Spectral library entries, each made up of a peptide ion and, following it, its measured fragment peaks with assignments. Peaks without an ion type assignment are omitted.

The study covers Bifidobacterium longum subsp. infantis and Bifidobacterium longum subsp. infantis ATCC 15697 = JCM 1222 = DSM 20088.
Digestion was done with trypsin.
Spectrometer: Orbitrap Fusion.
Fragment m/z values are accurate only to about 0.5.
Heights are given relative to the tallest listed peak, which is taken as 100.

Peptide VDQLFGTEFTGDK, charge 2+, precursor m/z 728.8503
343.2 15 b3
420.2 7 y4
456.3 19 b4
567.3 10 y5
575.3 6 a5
585.3 6 b5-H2O
586.3 7 b5-NH3
603.3 40 b5
604.4 11 b5 13C
612.8 6 y11-H2O(2+)
621.8 20 y11(2+)
660.3 6 b6
696.4 14 y6
719.9 23 p-H2O(2+)
797.4 12 y7
798.4 5 y7 13C
836.4 7 y8-H2O
854.4 100 y8
855.5 35 y8 13C
890.5 6 b8
983.5 5 y9-H2O
1001.5 80 y9
1002.5 38 y9 13C
1037.5 6 b9
1114.6 21 y10
1115.6 8 y10 13C
1120.6 5 b10-H2O
1138.6 5 b10
1225.7 7 y11-NH3
1226.7 5 y11-NH3 13C
1310.6 5 b12
Probability: 0.99

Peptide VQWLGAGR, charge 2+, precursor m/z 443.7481
211.2 8 b2-NH3
228.2 27 b2
303.2 2 y3
342.2 4 y4-H2O
360.2 21 y4
361.2 3 y4 13C
394.2 4 y7(2+)
414.2 10 b3
415.3 3 b3 13C
473.4 14 y5
474.3 3 y5 13C
527.4 11 b4
528.3 3 b4 13C
659.4 100 y6
660.4 29 y6 13C
Probability: 0.99

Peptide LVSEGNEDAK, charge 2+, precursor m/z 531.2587
185.1 13 a2
213.2 16 b2
218.2 3 y2
300.2 2 b3
333.2 1 y3
411.2 2 b4-H2O
425.2 7 y8(2+)
429.2 3 b4
522.3 16 p-H2O(2+)
633.3 11 y6
634.3 4 y6 13C
762.4 5 y7
763.4 2 y7 13C
844.4 5 b8
845.4 1 b8 13C
849.4 100 y8
850.4 43 y8 13C
Probability: 0.99

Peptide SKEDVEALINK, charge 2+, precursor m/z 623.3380
216.2 14 b2
261.2 12 y2
327.1 5 b3-H2O
345.2 13 b3
374.2 10 y3
460.2 15 b4
487.4 11 y4
558.4 24 y5
579.8 7 y10(2+)
614.3 13 p-H2O(2+)
687.5 35 y6
759.4 9 b7
786.5 30 y7
787.5 10 y7 13C
872.5 24 b8
873.5 10 b8 13C
901.6 43 y8
902.6 22 y8 13C
985.6 30 b9
986.6 16 b9 13C
1012.6 5 y9-H2O
1013.6 5 y9-NH3
1030.6 100 y9
1031.6 56 y9 13C
1099.6 10 b10
Probability: 0.99

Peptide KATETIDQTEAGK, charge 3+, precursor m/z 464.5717
275.2 18 y3
313.7 43 b6-H2O(2+)
317.2 18 y6(2+)
322.7 36 b6(2+)
374.7 85 y7(2+)
380.2 38 b7(2+)
404.3 29 y4
444.2 37 b8(2+)
494.8 16 b9(2+)
505.3 50 y5
513.3 37 b5-H2O
531.3 100 b5
532.3 26 b5 13C
559.3 17 b10(2+)
594.8 15 b11(2+)
633.4 40 y6
644.4 87 b6
645.4 28 b6 13C
748.4 100 y7
749.4 37 y7 13C
759.4 18 b7
Probability: 0.99

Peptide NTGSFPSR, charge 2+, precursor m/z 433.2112
188.2 12 a2
216.2 38 b2
273.2 4 b3
359.3 22 y3
360.2 14 b4
376.3 9 y7(2+)
424.3 91 p-H2O(2+)
506.3 20 y4
507.3 10 b5
593.4 14 y5
594.4 7 y5 13C
650.4 100 y6
Probability: 0.99